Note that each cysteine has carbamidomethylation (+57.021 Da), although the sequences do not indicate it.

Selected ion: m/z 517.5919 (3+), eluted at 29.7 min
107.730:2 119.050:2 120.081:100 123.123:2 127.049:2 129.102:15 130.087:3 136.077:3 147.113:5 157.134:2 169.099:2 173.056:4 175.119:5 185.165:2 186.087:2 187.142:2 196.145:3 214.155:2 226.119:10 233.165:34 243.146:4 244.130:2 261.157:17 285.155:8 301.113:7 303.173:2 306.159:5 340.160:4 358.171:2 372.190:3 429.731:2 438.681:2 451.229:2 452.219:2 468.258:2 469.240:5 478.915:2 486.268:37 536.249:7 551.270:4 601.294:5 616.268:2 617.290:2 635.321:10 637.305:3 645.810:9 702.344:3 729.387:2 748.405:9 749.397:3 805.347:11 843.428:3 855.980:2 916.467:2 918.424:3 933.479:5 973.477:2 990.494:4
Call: FLGDQFNKDPQNK - 99%
Mods: none
Intensity explained: 75%
From protein: Uncharacterized protein (ASPBRDRAFT_119451, A0A1L9USW0)
Residues: 442-454
Taxon: Aspergillus brasiliensis
Neutral mass: 1549.754 Da
Ions assigned: y(1) (147.113), y(4) (486.268), y(5) (601.294), y(6) (729.387), y(7) (843.428), y(8) (990.494), y(10)^2+ (617.290), y(12)^2+ (702.344), b(2) (261.157), b(11)^2+ (645.810), y(1)-H2O (129.102), y(1)-NH3 (130.087), y(2)-NH3 (244.130), y(3)-NH3 (372.190), y(4)-NH3 (469.240), y(8)-NH3 (973.477), y(9)-NH3^2+ (551.270), b(2)-H2O (243.146), b(7)-NH3 (805.347), b(11)-NH3^2+ (637.305), a(2) (233.165), internal GD (173.056), internal PQ (226.119), internal GDQ (301.113), internal PQN (340.160), internal NKD (358.171), Imm-F (120.081)

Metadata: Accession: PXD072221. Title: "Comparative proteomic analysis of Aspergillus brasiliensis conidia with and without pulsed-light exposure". This one is from Aspergillus brasiliensis CBS 101740. The sample: strain: CBS 101740; material: conidia; treatment: pulsed light; dose: 1.24 J/cm2. Proteins were proteolysed with trypsin. The mass spectrometer was Q Exactive HF.